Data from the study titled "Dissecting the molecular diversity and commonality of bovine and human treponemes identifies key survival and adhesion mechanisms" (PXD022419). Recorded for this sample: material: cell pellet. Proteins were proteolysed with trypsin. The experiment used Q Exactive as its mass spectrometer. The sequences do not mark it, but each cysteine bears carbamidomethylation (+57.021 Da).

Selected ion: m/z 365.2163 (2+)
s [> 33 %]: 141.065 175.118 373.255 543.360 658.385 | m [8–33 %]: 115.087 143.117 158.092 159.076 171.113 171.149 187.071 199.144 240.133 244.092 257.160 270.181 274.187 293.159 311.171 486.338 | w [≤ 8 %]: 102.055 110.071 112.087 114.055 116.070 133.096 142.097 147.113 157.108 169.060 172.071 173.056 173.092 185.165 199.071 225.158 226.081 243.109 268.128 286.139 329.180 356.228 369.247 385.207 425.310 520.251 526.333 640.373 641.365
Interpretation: ADGIVVR - confident
Modifications: none | Formula: C31H56N10O10 | Mass error: -0.1 ppm | Matched intensity: 76% | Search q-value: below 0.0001 | Neutral mass: 728.418 Da
Identified fragments: immonium R-NH3 112.087; GI-CO internal 143.117; y1-H2O 157.108; y1-NH3 158.092; a2 159.076; b2-H2O 169.060; GI internal 171.113; VV-CO internal 171.149; DG internal 173.056; y1 175.118; b2 187.071; VV internal 199.144; b3-H2O 226.081; b3 244.092; y2-NH3 257.160; GIV internal 270.181; y2 274.187; DGI internal 286.139; y3-NH3 356.228; GIVV internal 369.247; y3 373.255; DGIV internal 385.207; y4 486.338; y5-NH3 526.333; y5 543.360; y6-H2O 640.373; y6-NH3 641.365; y6 658.385